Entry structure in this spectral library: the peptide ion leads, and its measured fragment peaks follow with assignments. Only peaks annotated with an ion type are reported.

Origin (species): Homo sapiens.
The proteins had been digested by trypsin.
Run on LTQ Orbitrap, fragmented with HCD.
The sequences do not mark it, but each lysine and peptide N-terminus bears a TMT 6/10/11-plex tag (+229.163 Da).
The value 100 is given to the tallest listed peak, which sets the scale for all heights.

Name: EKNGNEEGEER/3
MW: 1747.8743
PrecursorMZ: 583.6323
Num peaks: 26
112.087 20 imm(R-NH3)
157.109 7 y1-H2O
158.092 23 y1-NH3
175.119 100 y1
230.170 71 cleaved tag
286.152 6 y2-H2O
287.135 15 y2-NH3
304.162 89 y2
331.218 13 a1
359.213 15 b1
415.760 7 b3^2
444.273 11 b4^2
490.225 22 y4
501.292 22 b5^2
565.812 28 b6^2
577.962 12 precursor-NH3^3
619.270 24 y5
630.335 38 b7^2
650.334 6 b8-NH3^2
658.846 40 b8^2
695.843 15 y10^2
723.366 24 b9^2
748.315 7 y6
919.375 17 y8
1016.386 7 y9-NH3
1033.419 11 y9
Certainty: very high, 99%